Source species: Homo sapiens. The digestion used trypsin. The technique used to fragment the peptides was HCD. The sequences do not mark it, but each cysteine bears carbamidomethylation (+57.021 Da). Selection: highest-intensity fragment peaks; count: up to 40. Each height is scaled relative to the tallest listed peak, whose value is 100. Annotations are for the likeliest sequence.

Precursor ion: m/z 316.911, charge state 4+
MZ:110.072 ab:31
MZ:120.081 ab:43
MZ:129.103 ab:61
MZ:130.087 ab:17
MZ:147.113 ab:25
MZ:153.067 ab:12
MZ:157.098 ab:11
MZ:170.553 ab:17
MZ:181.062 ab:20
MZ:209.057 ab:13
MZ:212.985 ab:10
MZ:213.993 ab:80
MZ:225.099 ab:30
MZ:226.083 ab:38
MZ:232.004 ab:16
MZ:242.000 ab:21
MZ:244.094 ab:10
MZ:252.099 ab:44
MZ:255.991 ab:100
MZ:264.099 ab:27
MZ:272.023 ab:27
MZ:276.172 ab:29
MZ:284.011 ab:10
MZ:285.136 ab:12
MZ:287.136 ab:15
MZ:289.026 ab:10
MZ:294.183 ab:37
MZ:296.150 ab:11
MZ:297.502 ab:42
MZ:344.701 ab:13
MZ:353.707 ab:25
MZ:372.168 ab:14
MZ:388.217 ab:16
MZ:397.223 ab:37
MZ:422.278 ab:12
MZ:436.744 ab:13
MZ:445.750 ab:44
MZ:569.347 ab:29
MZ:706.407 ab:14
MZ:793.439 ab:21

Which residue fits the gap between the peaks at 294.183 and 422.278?
The interval measures 128.095 and matches lysine (K), residue mass 128.095.

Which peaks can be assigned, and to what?
y1 +K (147.11), y2 +F (294.18), y3 +K (422.28), y4 +F (569.35), y5 +H (706.41), y5^2 (353.71), y6 +S (793.44), y6^2 (397.22), y7^2 +P (445.75), y7^3 (297.50), b2 +EN (244.09), y1-H2O (129.10), y1-NH3 (130.09), y2-H2O (276.17), y6-H2O^2 (388.22), y7-H2O^2 (436.74), b2-H2O (226.08), int SH (225.10), int HF (285.14), int SHF (372.17), imm. H (110.07), imm. F (120.08)

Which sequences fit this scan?
ENMPSHFKFK
Assignment confidence: 99%
Next best: n/a